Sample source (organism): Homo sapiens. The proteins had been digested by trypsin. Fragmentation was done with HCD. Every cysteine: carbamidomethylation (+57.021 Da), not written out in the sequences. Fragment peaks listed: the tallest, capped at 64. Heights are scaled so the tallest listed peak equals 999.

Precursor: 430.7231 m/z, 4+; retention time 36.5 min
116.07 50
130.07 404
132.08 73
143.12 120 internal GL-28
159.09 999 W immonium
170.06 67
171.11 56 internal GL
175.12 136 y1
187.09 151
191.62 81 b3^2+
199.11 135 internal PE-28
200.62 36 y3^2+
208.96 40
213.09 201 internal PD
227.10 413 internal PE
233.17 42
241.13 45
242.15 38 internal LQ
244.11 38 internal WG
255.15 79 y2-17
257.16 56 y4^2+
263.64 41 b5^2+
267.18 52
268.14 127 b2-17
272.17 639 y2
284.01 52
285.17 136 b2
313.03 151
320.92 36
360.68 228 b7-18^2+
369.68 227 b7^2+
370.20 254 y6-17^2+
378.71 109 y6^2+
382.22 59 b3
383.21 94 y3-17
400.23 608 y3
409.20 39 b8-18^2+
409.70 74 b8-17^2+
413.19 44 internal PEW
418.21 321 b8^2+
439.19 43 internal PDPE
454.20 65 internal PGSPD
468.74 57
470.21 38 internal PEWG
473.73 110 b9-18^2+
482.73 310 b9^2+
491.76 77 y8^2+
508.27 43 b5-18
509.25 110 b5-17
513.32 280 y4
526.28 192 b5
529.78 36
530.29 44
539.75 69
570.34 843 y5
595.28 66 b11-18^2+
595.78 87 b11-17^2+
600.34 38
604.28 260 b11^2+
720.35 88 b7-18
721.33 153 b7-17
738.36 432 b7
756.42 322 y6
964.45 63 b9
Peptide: QRPGSPDPEWGLQPR
Match probability: 99%
Elemental formula: C75H114N24O23; Theoretical neutral mass: 1718.8489 Da; Share of listed intensity explained: 86%; Bonds covered: 11 of 14; From protein: Transmembrane protein C16orf54 (C16orf54, Q6UWD8); Residues: 190-204; Residues the ladder does not order: Q1-R2, G4-S5, P6-D7